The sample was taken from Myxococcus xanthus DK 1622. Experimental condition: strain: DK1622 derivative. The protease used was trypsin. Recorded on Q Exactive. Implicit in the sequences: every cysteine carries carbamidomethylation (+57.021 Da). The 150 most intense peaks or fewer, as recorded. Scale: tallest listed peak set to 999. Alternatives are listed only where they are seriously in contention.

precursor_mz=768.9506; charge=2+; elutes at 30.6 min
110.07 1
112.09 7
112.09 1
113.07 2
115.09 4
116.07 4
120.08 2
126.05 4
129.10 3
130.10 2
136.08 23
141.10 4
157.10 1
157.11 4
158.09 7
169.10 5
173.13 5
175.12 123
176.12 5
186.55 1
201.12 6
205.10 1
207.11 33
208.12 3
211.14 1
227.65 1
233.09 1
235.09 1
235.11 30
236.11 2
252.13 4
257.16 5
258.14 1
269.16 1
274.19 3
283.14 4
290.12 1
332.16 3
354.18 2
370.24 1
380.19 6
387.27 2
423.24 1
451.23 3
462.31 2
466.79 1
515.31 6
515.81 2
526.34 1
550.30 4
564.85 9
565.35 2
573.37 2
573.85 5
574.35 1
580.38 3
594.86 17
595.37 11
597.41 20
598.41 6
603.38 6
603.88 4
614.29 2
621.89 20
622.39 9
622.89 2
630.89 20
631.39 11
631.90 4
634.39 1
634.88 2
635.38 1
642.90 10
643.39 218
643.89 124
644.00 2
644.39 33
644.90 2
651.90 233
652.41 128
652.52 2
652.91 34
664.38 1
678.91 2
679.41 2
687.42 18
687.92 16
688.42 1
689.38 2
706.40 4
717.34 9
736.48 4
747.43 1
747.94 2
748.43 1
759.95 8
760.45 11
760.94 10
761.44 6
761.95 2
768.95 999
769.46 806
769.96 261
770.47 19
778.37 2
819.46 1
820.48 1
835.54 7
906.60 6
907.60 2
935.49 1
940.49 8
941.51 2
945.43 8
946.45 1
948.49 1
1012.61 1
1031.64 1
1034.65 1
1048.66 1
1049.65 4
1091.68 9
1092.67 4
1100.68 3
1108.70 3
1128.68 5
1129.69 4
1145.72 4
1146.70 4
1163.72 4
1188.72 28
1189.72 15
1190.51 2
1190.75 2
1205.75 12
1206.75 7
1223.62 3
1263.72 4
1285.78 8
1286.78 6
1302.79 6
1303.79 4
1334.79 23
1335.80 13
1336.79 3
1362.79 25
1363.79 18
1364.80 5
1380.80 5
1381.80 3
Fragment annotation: 175.12 is y1 +R | 274.19 is y2 +V | 387.27 is y3 +L | 597.41 is y5 +PL | 462.31 is y8++ +AVR | 526.34 is y9++ +Q | 1108.70 is y10 +G | 1205.75 is y11 +P | 603.38 is y11++ | 1302.79 is y12 +P | 651.90 is y12++ | 687.42 is y13++ +A | 235.11 is b2 +YA | 332.16 is b3 +P | 614.29 is b6 +PGQ | 940.49 is b9 +AVR | 1263.72 is b12 +PLL | 1362.79 is b13 +V | 157.11 is y1-H2O | 158.09 is y1-NH3 | 257.16 is y2-NH3 | 370.24 is y3-NH3 | 580.38 is y5-NH3 | 736.48 is y6-NH3 | 835.54 is y7-NH3 | 1034.65 is y9-NH3 | 1091.68 is y10-NH3 | 1188.72 is y11-NH3 | 594.86 is y11-NH3++ | 1285.78 is y12-NH3 | 643.39 is y12-NH3++ | 678.91 is y13-NH3++ | 207.11 is a2 | 1334.79 is a13 | 759.95 is precursor-H2O++ | 768.95 is precursor++ | 141.10 is internal AP-CO | 169.10 is internal AP | 211.14 is internal PL | 252.13 is internal PPG | 283.14 is internal PGQ | 354.18 is internal PGQA | 380.19 is internal PPGQ | 451.23 is internal PPGQA | 550.30 is internal PPGQAV | 112.09 is immonium R-NH3 | 136.08 is immonium Y | 176.12 is y1 isotope | 208.12 is a2 isotope | 236.11 is b2 isotope | 595.37 is y11-NH3++ isotope | 603.88 is y11++ isotope | 643.89 is y12-NH3++ isotope | 644.39 is y12-NH3++ 2nd isotope | 644.90 is y12-NH3++ 3rd isotope | 652.41 is y12++ isotope | 652.91 is y12++ 2nd isotope | 679.41 is y13-NH3++ isotope | 687.92 is y13++ isotope | 688.42 is y13++ 2nd isotope | 760.45 is precursor-H2O++ isotope | 769.46 is precursor++ isotope | 769.96 is precursor++ 2nd isotope | 1189.72 is y11-NH3 isotope | 1206.75 is y11 isotope | 1286.78 is y12-NH3 isotope | 1303.79 is y12 isotope | 1335.80 is a13 isotope | 1363.79 is b13 isotope | 1364.80 is b13 2nd isotope
Likeliest peptide: YAPPGQAVRPLLVR, very strong, 99%
Mods: none
Molecular formula: C71H117N21O17
Cleavages seen: 10 of 13
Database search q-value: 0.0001